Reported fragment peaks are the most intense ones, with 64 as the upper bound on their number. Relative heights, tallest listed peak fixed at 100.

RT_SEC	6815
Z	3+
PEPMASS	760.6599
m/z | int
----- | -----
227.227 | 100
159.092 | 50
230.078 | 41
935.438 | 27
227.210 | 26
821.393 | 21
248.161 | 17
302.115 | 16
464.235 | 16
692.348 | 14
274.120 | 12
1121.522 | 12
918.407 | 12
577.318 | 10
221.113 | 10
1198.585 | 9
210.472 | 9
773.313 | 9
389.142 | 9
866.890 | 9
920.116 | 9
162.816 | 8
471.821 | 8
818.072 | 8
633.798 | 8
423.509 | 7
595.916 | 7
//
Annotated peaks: 248.161 y2 +TK | 464.235 y4 +SE | 577.318 y5 +L | 692.348 y6 +D | 821.393 y7 +E | 935.438 y8 +N | 1121.522 y9 +W | 230.078 b2 +DN | 773.313 b6 | 918.407 y8-NH3 | 274.120 int. DW-CO | 302.115 int. DW | 159.092 Imm-W
Potential peptides: {"DNLEDWAAEDWNEDLSETK": "99%"}
PTMs: none
Chemical formula: C97H138N24O40
Calculated mass: 2278.9502 Da
Precursor mass error: +3.4 ppm
Matched intensity: 53%
Cleavages seen: 9 of 18
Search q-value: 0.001
Protein: Ubiquitin-associated protein 2b isoform X1 (ubap2b, A0AC58G7Y7)
Species: Danio rerio

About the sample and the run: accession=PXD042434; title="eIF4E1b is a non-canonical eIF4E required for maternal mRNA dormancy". The biological source of the sample is Danio rerio. Proteolytic enzyme: trypsin. These are HCD spectra.